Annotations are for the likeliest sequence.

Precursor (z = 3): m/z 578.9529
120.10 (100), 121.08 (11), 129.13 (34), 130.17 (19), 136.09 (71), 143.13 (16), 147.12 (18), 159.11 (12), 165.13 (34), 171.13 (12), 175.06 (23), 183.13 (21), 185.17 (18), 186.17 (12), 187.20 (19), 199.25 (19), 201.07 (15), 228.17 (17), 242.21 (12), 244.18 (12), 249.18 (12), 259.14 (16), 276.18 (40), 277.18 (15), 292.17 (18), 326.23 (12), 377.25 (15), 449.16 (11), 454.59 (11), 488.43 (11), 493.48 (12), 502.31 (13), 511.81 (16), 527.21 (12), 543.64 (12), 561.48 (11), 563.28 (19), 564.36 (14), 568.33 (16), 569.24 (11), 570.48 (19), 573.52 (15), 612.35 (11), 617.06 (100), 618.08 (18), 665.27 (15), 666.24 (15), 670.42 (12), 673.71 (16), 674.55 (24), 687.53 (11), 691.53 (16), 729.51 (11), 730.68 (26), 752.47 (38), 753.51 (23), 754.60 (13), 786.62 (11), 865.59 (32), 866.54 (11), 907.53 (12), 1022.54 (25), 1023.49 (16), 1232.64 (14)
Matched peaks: 175.06 -> y1 +R, 377.25 -> y3 +SD, 563.28 -> y4 +W, 691.53 -> y5 +K, 907.53 -> y7 +TD, 454.59 -> y7++, 1022.54 -> y8 +D, 511.81 -> y8++, 568.33 -> y9++ +I, 1232.64 -> y10 +P, 617.06 -> y10++, 673.71 -> y11++ +N, 730.68 -> y12++ +I, 276.18 -> b2 +FQ, 259.14 -> b2-NH3, 120.10 -> immonium F, 159.11 -> immonium W, 1023.49 -> y8 iso1
Possible identities:
* FQINPIDTDKWSDR, 99%
Modified residues: none; Monoisotopic mass: 1733.8373 Da; Backbone bonds with an ion: 10 of 13; Protein match: Uncharacterized protein (A0A913X4C4); Protein's organism: Exaiptasia diaphana; Observed mass: 1733.837 Da; Residues whose order the peaks leave open: F1-Q2, T8-D9, S12-D13

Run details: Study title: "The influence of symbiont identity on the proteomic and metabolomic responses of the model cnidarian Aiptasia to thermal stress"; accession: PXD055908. Sample source (organism): Exaiptasia diaphana. Experimental condition: material: host tissue fraction (symbionts removed). Protease used: trypsin. These are HCD spectra acquired on Orbitrap Fusion Lumos. Fragment m/z values are accurate only to about 0.5.